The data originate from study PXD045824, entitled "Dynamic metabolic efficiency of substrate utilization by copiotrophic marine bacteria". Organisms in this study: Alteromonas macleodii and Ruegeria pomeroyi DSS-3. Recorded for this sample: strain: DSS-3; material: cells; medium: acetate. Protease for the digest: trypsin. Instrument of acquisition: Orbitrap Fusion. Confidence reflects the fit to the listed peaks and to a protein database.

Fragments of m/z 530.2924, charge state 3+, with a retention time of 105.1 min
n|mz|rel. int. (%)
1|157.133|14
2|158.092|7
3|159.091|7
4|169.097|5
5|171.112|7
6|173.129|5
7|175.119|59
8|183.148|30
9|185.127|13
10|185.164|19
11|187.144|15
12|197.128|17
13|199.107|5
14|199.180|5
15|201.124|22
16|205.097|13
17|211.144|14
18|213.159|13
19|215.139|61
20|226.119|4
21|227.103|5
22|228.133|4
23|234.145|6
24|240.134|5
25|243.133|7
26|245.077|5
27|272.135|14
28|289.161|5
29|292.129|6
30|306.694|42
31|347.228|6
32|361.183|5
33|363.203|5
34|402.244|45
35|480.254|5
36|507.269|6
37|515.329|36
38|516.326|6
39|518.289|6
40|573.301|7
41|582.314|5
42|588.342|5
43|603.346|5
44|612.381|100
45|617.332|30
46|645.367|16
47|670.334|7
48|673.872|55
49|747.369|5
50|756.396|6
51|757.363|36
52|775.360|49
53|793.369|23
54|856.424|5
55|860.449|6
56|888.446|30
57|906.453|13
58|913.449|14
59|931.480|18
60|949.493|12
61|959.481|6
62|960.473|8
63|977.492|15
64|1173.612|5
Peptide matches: {"EIIAQSELAPILNR with a sodium ion in place of a proton (+21.982 Da) (unlocalised)": "90%"}
Neutral mass: 1587.855 Da
Fragment matches: 157.133 (IA-CO internal), 158.092 (y1-NH3), 169.097 (AP internal), 175.119 (y1), 183.148 (PI-CO internal), 185.127 (IA internal), 211.144 (PI internal), 215.139 (a2), 228.133 (LN internal), 243.133 (b2), 272.135 (y2-NH3), 289.161 (y2), 306.694 (y5++), 402.244 (y3), 515.329 (y4), 573.301 (y10-NH3++), 612.381 (y5), 617.332 (y11++), 673.872 (y12++), 775.360 (b7-H2O), 793.369 (b7), 888.446 (b8-H2O), 906.453 (b8), 949.493 (a9), 959.481 (b9-H2O), 977.492 (b9)